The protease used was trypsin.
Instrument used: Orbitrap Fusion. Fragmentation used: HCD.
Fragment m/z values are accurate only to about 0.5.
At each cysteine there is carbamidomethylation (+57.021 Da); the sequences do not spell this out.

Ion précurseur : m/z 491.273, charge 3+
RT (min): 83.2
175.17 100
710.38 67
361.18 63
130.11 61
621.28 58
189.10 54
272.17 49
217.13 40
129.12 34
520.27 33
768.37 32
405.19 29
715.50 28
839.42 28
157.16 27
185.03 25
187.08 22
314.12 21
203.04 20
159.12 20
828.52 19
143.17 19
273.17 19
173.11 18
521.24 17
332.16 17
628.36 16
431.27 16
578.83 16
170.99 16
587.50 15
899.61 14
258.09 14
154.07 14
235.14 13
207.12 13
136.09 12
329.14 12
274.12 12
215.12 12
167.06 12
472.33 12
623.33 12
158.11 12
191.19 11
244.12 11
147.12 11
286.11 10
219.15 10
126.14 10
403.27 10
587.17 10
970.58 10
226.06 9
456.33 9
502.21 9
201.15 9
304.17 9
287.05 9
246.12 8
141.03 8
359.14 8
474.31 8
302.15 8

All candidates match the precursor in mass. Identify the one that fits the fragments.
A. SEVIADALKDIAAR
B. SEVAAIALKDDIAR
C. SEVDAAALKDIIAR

SEVDAAALKDIIAR, choice C.

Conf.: 99%
Peak labels:
175.17 → y1
246.12 → y2
359.14 → y3
472.33 → y4
587.50 → y5
715.50 → y6
828.52 → y7
899.61 → y8
970.58 → y9
578.83 → y11^2
628.36 → y12^2
217.13 → b2
431.27 → b4
502.21 → b5
157.16 → y1-H2O
189.10 → a2